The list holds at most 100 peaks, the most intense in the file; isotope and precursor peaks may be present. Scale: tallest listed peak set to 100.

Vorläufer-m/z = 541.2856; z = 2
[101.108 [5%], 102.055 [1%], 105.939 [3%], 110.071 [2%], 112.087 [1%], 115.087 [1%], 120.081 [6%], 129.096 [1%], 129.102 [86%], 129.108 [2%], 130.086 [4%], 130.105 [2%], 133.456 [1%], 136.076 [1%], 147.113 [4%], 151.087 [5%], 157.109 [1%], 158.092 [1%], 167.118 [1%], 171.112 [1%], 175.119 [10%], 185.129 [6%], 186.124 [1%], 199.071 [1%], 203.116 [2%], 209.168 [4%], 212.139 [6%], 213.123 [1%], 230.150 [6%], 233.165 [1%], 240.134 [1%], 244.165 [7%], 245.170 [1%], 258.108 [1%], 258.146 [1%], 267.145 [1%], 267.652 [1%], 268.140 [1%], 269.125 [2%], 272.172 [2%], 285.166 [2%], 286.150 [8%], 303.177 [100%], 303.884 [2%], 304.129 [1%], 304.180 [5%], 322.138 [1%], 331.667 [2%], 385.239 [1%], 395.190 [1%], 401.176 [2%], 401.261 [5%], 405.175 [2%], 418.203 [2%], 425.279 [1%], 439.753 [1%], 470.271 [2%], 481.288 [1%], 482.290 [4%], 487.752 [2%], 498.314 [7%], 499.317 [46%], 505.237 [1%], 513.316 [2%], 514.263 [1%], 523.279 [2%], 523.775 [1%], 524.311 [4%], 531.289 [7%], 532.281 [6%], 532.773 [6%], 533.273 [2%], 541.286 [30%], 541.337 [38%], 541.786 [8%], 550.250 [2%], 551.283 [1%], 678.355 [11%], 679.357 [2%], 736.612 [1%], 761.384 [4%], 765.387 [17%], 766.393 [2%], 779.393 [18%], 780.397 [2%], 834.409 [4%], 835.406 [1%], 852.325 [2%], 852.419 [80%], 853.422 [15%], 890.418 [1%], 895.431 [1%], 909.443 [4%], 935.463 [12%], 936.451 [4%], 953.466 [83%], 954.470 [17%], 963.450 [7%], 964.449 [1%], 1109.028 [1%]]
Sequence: KTSSFLDQR (0.99)
PTMs: none
Theoretical neutral mass: 1080.5564 Da
Precursor error: +0.3 ppm
Share of listed intensity explained: 62%
Cleavages seen: 8 of 8
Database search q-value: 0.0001
Species: Homo sapiens
Observed mass: 1080.557 Da
Explained peaks:
m/z 101.108: a1+
m/z 112.087: Imm-R-NH3
m/z 120.081: Imm-F
m/z 157.109: y1-H2O+
m/z 158.092: y1-NH3+
m/z 175.119: y1+
m/z 212.139: b2-H2O+
m/z 213.123: b2-NH3+
m/z 230.150: b2+
m/z 285.166: y2-H2O+
m/z 286.150: y2-NH3+
m/z 303.177: y2+
m/z 304.129: int(SSF-H2O)
m/z 304.180: y2+ iso1
m/z 322.138: int(SSF)
m/z 401.176: y3-NH3+
m/z 418.203: y3+
m/z 514.263: y4-NH3+
m/z 531.289: y4+
m/z 532.281: precursor-H2O++
m/z 532.773: precursor-NH3++
m/z 533.273: precursor-NH3++ iso1
m/z 541.286: precursor++
m/z 541.786: precursor++ iso1
m/z 551.283: b5+
m/z 678.355: y5+
m/z 679.357: y5+ iso1
m/z 761.384: b7-H2O+
m/z 765.387: y6+
m/z 766.393: y6+ iso1
m/z 779.393: b7+
m/z 780.397: b7+ iso1
m/z 834.409: y7-H2O+
m/z 835.406: y7-H2O+ iso1
m/z 852.419: y7+
m/z 853.422: y7+ iso1
m/z 890.418: b8-NH3+
m/z 935.463: y8-H2O+
m/z 953.466: y8+
m/z 954.470: y8+ iso1

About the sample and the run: The sample material stems from Homo sapiens. Recorded for this sample: material: right atrium biopsy; clinical group: mitral valve regurgitation; fraction: 7. Protease used: trypsin. Instrument: Q Exactive; fragmentation: HCD.